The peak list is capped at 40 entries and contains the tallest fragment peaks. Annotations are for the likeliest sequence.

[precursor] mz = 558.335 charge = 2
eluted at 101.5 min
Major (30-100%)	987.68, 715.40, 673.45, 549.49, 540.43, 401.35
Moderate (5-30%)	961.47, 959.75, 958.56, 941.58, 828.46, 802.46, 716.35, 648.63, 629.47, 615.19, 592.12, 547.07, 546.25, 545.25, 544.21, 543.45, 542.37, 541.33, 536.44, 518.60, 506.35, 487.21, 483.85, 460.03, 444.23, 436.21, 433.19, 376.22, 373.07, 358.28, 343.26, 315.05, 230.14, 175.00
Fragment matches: 175.00 (y1 +R), 401.35 (y3 +IL), 629.47 (y5 +ID), 358.28 (b1 +(tmt)-Q), 487.21 (b2 +E), 715.40 (b4 +ID), 828.46 (b5 +I), 941.58 (b6 +L), 549.49 (precursor-18^2), 716.35 (b4 M+1)
Candidate: (tmt)-QEIDILR
Assignment confidence: good, 85%
Mods: a TMT 6/10/11-plex tag on the N-terminus
Monoisotopic mass: 1114.6549 Da
Share of listed intensity explained: 38%
Backbone bonds with an ion: 5 of 6
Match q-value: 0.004
Protein match: Non-receptor tyrosine-protein kinase TYK2 (TYK2, P29597)
Location: 946-952
Species: Homo sapiens
Neutral mass: 1114.655 Da
Residues the ladder does not order: I3-D4

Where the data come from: Material from Homo sapiens was analysed. Proteins were digested with trypsin. Fragmentation was carried out by CID, with Orbitrap Fusion as the instrument. The fragment scans are low resolution (about ±0.5 m/z).